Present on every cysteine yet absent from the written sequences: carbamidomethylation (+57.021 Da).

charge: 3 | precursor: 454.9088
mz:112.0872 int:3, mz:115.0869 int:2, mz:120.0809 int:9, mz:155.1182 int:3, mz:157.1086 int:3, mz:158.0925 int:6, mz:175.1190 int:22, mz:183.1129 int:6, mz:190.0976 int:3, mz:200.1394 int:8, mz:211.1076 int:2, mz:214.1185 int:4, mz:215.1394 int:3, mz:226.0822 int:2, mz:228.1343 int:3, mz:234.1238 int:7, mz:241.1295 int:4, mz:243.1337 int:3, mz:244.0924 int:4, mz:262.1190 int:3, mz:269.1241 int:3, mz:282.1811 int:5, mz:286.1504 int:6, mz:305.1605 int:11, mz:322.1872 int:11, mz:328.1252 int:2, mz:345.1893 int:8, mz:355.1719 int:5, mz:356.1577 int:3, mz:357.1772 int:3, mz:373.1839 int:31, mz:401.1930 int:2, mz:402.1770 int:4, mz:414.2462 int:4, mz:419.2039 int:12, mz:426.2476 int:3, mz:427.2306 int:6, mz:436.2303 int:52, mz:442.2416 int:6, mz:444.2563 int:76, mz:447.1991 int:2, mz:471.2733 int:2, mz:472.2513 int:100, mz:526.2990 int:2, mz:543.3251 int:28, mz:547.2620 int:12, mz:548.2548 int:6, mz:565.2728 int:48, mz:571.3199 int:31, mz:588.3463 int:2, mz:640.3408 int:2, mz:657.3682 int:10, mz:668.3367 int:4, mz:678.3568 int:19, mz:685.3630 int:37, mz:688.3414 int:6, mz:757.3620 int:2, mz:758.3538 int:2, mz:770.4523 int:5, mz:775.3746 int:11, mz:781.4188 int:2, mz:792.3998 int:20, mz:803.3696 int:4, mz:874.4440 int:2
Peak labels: 175.1190 y1, 322.1872 y2, 436.2303 y3, 565.2728 y4, 678.3568 y5, 792.3998 y6, 286.1504 b2, 373.1839 b3, 472.2513 b4, 571.3199 b5, 685.3630 b6, 157.1086 y1-H2O, 158.0925 y1-NH3, 305.1605 y2-NH3, 419.2039 y3-NH3, 547.2620 y4-H2O, 775.3746 y6-NH3, 874.4440 y7-NH3, 269.1241 b2-NH3, 355.1719 b3-H2O, 356.1577 b3-NH3, 668.3367 b6-NH3, 781.4188 b7-NH3, 345.1893 a3, 444.2563 a4, 543.3251 a5, 657.3682 a6, 200.1394 int(NL-CO), 214.1185 int(VN), 215.1394 int(LE-CO), 226.0822 int(EN-H2O), 228.1343 int(NL), 234.1238 int(NF-CO), 243.1337 int(LE), 244.0924 int(EN), 262.1190 int(NF), 357.1772 int(NLE), 112.0872 R-NH3 immonium, 120.0809 F immonium
Sequence: RESVVNLENFR [very high]
Modifications: none; Precursor mass error: -0.4 ppm; Bond coverage: 9 of 10

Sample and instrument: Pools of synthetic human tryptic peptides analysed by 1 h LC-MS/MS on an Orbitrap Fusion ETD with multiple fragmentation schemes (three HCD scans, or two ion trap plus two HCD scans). Experimental condition: run type: standard. Fragmentation used: HCD. The sample consists of synthetic peptides.